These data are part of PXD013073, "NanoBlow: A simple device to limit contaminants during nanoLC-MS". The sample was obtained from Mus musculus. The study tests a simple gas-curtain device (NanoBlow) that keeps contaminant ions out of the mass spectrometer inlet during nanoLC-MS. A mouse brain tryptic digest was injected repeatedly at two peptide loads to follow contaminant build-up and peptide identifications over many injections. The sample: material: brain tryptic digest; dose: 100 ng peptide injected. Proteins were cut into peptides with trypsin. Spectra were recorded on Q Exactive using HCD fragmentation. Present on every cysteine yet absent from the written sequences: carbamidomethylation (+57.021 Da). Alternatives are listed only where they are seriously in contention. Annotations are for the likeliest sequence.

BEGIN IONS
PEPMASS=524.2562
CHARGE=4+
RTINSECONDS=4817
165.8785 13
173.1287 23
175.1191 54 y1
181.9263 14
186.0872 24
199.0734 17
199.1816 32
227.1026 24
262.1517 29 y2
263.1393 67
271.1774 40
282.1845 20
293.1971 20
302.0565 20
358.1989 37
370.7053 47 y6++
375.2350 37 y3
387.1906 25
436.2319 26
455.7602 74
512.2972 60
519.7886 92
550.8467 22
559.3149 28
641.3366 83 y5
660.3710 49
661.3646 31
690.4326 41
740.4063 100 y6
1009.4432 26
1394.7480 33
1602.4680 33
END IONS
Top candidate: ELNEFKSTEM[+15.9949]EVHELSR
P(correct): 90%
Modifications: oxidation on M10; Chemical formula: C88H140N24O33S; Theoretical neutral mass: 2092.9735 Da; Explained intensity: 28%; Bonds covered: 5 of 16; Protein's organism: Mus musculus; Stretches of unproven order: E1-E11, H13-E14